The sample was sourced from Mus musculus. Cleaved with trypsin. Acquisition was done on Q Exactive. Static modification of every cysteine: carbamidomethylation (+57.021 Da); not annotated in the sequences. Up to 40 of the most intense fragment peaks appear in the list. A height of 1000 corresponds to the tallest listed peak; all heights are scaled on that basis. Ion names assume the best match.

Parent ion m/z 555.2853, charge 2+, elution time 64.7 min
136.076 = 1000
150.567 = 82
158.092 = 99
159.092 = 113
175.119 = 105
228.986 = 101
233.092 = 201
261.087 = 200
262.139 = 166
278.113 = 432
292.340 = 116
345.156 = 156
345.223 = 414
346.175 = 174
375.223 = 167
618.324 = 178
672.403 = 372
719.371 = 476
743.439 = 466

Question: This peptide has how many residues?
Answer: Length: 9 residues.

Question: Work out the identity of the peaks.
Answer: 136.08 is imm. Y, 719.37 is y6, 278.11 is b2, 261.09 is b2-NH3, 618.32 is y5, 375.22 is y3, 262.14 is y2, 345.16 is int TGW, 159.09 is imm. W

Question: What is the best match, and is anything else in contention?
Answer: YNITGWLDK (confidence 99%)

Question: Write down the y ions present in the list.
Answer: y2, y3, y5 and y6.

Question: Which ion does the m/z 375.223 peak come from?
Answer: m/z 375.223 is assigned as y3, that is, the last 3 residues (LDK), charge 1+.